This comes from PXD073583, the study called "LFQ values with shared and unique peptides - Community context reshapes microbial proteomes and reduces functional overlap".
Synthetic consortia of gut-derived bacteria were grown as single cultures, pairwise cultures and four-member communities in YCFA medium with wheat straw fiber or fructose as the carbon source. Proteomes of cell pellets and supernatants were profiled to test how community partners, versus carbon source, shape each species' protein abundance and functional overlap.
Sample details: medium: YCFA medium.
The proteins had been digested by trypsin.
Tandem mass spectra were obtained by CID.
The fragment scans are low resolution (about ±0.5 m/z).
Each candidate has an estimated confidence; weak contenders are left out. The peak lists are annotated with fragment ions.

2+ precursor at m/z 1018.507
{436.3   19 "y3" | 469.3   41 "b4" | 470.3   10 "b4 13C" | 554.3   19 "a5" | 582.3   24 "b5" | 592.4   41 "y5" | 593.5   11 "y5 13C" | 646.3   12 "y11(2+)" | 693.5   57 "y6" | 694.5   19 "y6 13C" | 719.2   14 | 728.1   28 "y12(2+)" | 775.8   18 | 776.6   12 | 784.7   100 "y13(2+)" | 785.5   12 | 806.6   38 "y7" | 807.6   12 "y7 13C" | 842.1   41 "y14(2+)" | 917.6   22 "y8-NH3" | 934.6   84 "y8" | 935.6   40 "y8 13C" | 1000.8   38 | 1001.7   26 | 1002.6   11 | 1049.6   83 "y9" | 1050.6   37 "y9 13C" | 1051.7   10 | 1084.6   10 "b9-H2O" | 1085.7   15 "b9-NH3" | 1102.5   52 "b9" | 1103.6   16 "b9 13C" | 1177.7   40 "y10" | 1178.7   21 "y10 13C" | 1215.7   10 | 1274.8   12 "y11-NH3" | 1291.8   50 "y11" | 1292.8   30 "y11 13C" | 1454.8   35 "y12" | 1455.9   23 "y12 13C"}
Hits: {"[-17.0265]-QLEDIYNKDQLTGVFNR": "confident"}
Chemical formula: C90H138N24O30
Theoretical neutral mass: 2035.0011 Da
Bond coverage: 11 of 16
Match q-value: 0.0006
Source protein: Diguanylate cyclase (GGDEF) domain-containing protein (SAMN02745229_01050, A0A1M5WKE3)
Protein's organism: Butyrivibrio fibrisolvens
Observed mass: 2034.999 Da